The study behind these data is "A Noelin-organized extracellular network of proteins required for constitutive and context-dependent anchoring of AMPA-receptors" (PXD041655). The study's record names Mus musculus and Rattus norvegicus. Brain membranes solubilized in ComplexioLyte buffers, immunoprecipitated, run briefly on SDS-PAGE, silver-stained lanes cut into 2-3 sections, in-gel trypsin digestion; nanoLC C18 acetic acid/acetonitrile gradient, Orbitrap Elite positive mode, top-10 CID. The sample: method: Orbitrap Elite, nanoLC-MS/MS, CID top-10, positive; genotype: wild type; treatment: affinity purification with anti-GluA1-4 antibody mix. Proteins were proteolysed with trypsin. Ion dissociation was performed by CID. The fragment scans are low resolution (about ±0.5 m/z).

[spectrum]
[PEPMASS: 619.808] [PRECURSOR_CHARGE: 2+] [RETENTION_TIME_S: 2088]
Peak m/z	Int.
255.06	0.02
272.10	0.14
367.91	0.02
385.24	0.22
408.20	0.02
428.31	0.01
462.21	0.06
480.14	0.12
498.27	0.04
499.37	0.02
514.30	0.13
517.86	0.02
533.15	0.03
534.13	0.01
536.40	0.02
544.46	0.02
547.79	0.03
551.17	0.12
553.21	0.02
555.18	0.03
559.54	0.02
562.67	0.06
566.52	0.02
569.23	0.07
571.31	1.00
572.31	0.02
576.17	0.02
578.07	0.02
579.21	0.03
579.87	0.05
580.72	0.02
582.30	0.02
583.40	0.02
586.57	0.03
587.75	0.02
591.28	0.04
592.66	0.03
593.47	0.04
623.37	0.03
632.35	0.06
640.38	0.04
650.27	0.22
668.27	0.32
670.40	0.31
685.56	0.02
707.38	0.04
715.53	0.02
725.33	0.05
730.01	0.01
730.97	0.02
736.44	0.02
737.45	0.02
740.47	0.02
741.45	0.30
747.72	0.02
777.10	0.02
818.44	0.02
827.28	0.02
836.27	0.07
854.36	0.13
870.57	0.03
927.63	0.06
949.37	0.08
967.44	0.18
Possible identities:
1. NPEKAQDSPPR: 0.40
2. anything else: 0.60
Ions assigned: [(272.10, "y2"), (514.30, "y9²⁺"), (553.21, "y5-H2O"), (571.31, "y5"), (572.31, "y5 iso1"), (650.27, "b6-H2O"), (668.27, "b6"), (949.37, "b9-H2O"), (967.44, "b9")]